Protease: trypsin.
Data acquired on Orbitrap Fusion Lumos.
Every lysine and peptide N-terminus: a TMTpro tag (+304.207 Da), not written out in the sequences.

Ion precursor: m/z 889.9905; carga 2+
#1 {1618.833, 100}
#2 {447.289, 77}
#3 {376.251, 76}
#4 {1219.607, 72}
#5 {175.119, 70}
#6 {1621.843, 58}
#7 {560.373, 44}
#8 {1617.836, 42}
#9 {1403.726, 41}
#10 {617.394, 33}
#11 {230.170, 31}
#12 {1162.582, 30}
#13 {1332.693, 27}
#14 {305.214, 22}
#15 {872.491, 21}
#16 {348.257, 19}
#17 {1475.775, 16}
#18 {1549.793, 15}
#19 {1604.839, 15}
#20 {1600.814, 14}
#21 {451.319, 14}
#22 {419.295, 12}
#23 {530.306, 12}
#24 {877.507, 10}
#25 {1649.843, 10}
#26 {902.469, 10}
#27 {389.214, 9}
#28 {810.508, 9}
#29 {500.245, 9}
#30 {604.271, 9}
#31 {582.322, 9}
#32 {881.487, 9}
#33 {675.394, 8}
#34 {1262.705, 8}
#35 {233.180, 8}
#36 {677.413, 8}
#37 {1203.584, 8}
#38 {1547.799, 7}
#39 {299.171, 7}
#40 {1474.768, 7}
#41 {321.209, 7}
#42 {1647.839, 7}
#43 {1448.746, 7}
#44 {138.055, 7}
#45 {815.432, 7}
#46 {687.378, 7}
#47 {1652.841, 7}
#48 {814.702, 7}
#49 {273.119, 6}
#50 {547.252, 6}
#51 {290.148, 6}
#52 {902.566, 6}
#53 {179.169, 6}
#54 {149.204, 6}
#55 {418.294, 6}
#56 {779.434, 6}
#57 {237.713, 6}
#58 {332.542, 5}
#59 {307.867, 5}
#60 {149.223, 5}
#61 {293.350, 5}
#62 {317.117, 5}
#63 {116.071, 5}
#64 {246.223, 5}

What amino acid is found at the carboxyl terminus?
R = arginine.

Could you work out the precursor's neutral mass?
The neutral mass is 1777.966 Da, from (m/z − 1.00728) × 2.

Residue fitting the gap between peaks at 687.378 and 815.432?
The step is 128.054; glutamine (Q) has residue mass 128.059 and matches it.

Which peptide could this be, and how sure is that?
#1 AAIGPYSQAVQVDR (0.99)

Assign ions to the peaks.
175.119	y1
290.148	y2
389.214	y3
687.378	y6
815.432	y7
902.469	y8
1162.582	y10
1219.607	y11
1332.693	y12
1403.726	y13
376.251	b1
447.289	b2
560.373	b3
617.394	b4
877.507	b6
1262.705	b10
273.119	y2-17
500.245	y4-17
348.257	a1
419.295	a2
299.171	int QAV
547.252	int PYSQA
305.214	intact tag

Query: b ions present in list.
b1, b2, b3, b4, b6 and b10.

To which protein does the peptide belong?
2-iminobutanoate/2-iminopropanoate deaminase (Rida, P52760), residues 16 to 29.

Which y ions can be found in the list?
y1, y2, y3, y6, y7, y8, y10, y11, y12 and y13.

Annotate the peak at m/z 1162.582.
Peak m/z 1162.582 -> y10: the last 10 residues (PYSQAVQVDR), charge 1+.